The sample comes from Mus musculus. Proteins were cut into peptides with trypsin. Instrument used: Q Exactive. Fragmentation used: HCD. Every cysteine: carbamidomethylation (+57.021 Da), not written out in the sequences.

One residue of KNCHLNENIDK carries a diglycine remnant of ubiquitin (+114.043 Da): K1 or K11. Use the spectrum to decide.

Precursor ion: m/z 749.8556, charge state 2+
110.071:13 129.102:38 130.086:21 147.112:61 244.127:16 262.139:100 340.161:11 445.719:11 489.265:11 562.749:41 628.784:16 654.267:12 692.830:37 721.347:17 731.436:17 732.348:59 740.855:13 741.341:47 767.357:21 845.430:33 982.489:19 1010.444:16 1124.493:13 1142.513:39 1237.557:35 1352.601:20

Judged by y1 at 147.112, y2 at 262.139 and b8(2+) at 562.749, the fit is to K1 and not to K11. The residue carrying it is K1: K[GG]NCHLNENIDK.

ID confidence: near certain, 99%
Ion assignments: 262.139 is y2; 147.112 is y1; 732.348 is y6; 741.341 is parent-NH3(2+); 562.749 is b8(2+); 1142.513 is y9; 129.102 is y1-H2O; 1237.557 is b9; 845.430 is y7; 767.357 is b5; 130.086 is y1-NH3; 1352.601 is b10; 982.489 is y8; 1010.444 is b7; 244.127 is y2-H2O; 628.784 is y10(2+); 1124.493 is b8; 110.071 is imm. H; 740.855 is parent-H2O(2+); 654.267 is b4; 489.265 is y4; 340.161 is b2-NH3